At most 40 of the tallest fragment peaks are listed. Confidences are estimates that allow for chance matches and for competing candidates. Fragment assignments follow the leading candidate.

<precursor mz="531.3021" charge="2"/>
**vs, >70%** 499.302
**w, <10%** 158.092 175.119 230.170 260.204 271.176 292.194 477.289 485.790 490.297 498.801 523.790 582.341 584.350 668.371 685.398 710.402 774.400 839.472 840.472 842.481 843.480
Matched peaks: y1 175.119, y5 584.350, y6 685.398, b5 774.400, y1-NH3 158.092, y2-NH3 271.176, y6-NH3 668.371, b4-CH4SO 582.341, b5-CH4SO 710.402, prec-CH4SO²⁺ 499.302, intact tag 230.170
Best hit: [TMT6plex]-M[Oxidation]TPAQIR
Certainty: highly likely
Could also be: none close
Modified residues: a TMT 6/10/11-plex tag on the N-terminus and oxidation on M1; Calculated monoisotopic mass: 1060.5902 Da; Mass error: -0.5 ppm; Backbone bonds with an ion: 4 of 6; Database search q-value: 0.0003; Observed mass: 1060.590 Da; Cleavage: one end was not made by the enzyme; Order not fixed by the main ion series: P3-Q5

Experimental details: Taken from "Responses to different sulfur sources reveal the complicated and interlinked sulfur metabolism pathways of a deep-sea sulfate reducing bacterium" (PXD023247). Sample organism: Oceanidesulfovibrio marinus. The sample: run type: fraction series; strain: CS1; material: cells. The digest was prepared with trypsin. Fragment spectra were generated by HCD and measured on Q Exactive Plus.